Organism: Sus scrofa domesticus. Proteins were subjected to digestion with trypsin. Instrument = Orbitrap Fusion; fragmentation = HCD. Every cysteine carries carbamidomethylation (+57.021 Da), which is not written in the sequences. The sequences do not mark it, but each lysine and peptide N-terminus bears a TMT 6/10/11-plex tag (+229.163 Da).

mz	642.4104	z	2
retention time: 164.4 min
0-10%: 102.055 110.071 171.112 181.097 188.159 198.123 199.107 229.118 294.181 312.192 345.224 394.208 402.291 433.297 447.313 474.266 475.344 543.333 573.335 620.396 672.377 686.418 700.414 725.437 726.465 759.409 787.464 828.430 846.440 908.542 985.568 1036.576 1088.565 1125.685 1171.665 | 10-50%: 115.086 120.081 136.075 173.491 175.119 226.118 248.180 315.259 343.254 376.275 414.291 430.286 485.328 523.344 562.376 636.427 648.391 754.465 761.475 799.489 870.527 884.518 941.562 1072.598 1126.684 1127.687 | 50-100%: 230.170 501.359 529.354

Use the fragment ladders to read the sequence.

With m/z 642.4104 and charge 2+, the precursor has a neutral mass of 1282.806 Da.

y series, C-terminal residue first, counted from water plus a proton (19.018):
y1 376.275: +357.257 = K(+229.16)
y2 523.344: +147.069 = F
y3 636.427: +113.083 = L/I
y4 799.489: +163.062 = Y
y5 870.527: +71.038 = A
y6 941.562: +71.035 = A
Taking the last y ion from MH+ leaves 342.25 = L/I with the terminal +229.16

We read the b series from the N-terminus, starting from a proton (1.007):
b1 343.254: +342.247 = L/I with the terminal +229.16
b2 414.291: +71.037 = A
b3 485.328: +71.037 = A
b4 648.391: +163.063 = Y
b5 761.475: +113.084 = L/I
b6 908.542: +147.067 = F
How far from the last b ion to MH+ minus water? 357.26 = K(+229.16)

The peptide assignment is IAAYLFK, for which the calculated mass is 1282.805 Da. The masses do not tell L from I, so that choice is not read from the ladders.

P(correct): 99%
Identified fragments: 230.170 cleaved tag | 376.275 y1 | 485.328 b3 | 343.254 b1 | 648.391 b4 | 414.291 b2 | 136.075 immonium Y | 941.562 y6 | 315.259 a1 | 523.344 y2 | 120.081 immonium F | 761.475 b5 | 636.427 y3 | 799.489 y4 | 870.527 y5 | 908.542 b6 | 620.396 a4